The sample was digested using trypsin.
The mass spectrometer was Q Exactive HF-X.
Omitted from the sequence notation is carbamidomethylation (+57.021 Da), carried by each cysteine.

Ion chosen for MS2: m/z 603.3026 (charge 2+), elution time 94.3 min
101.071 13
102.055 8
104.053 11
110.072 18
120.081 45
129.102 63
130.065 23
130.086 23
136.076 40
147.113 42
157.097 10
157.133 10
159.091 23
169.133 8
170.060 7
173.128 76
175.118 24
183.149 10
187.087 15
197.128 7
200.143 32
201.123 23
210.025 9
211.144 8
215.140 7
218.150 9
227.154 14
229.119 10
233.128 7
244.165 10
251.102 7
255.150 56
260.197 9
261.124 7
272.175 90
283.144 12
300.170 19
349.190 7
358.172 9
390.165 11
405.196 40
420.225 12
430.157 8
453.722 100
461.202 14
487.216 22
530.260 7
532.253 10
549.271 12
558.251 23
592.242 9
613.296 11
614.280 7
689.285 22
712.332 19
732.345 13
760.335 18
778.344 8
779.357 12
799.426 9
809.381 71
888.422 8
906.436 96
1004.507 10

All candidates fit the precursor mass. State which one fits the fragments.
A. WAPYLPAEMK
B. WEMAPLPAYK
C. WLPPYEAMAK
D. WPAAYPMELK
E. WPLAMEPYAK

Answer C: WLPPYEAMAK. Matched fragment ions of the b and y series: 2 for A, 1 for B, 11 for C, 2 for D and 4 for E.

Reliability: 99%
Annotated peaks: 147.113 y1; 218.150 y2; 349.190 y3; 420.225 y4; 549.271 y5; 712.332 y6; 809.381 y7; 405.196 y7++; 906.436 y8; 453.722 y8++; 300.170 b2; 129.102 y1-H2O; 130.086 y1-NH3; 201.123 y2-NH3; 888.422 y8-H2O; 272.175 a2; 183.149 internal-LP-CO; 211.144 internal-LP; 233.128 internal-PY-CO; 261.124 internal-PY; 358.172 internal-PPY; 390.165 internal-PYE; 461.202 internal-PYEA; 487.216 internal-PPYE; 558.251 internal-PPYEA; 592.242 internal-PYEAM; 102.055 imm. E; 104.053 imm. M; 136.076 imm. Y; 159.091 imm. W